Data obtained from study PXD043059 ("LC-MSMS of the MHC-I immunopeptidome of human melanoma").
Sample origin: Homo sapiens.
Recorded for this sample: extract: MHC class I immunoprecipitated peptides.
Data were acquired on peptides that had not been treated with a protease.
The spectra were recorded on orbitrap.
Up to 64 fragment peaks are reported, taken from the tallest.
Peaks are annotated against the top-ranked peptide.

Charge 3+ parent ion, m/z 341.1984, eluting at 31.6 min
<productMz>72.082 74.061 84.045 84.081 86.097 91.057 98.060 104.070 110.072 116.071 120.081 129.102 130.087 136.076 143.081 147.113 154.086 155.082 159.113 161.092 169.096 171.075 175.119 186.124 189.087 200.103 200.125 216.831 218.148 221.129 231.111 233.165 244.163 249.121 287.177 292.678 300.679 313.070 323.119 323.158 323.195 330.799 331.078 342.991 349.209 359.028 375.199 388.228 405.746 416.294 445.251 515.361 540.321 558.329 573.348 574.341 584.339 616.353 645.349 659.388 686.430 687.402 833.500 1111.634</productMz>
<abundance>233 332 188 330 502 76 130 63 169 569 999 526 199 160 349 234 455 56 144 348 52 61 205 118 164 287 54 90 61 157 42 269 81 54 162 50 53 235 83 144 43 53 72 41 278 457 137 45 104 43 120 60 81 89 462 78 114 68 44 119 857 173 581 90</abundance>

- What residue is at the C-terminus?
  Residue: lysine (K).

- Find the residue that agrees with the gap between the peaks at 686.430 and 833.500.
  They sit 147.070 apart, and that matches phenylalanine (F) (residue mass 147.068).

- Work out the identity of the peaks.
  immonium F (120.081); y7 (686.430); y8 (833.500); y1-18 (129.102); immonium L/I (86.097); y6 (573.348); a2 (161.092); y1^2 (74.061); immonium K-17 (84.081); y1 (147.113); y1-17 (130.087); b2 (189.087); y6^2 (287.177); y2 (218.148); b2-18 (171.075)

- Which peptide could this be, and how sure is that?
  STFIGRAAAK
Confidence in the match: 98%
Alternatives: none

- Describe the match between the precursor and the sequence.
  Calculated m/z: 341.1978; error: +1.7 ppm.

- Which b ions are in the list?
  b2.

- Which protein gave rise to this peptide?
  Nucleolar protein 56 (NOP56, O00567), residues 354 to 363.

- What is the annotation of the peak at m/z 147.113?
  m/z 147.113 is y1: the last residue (K), charge 1+.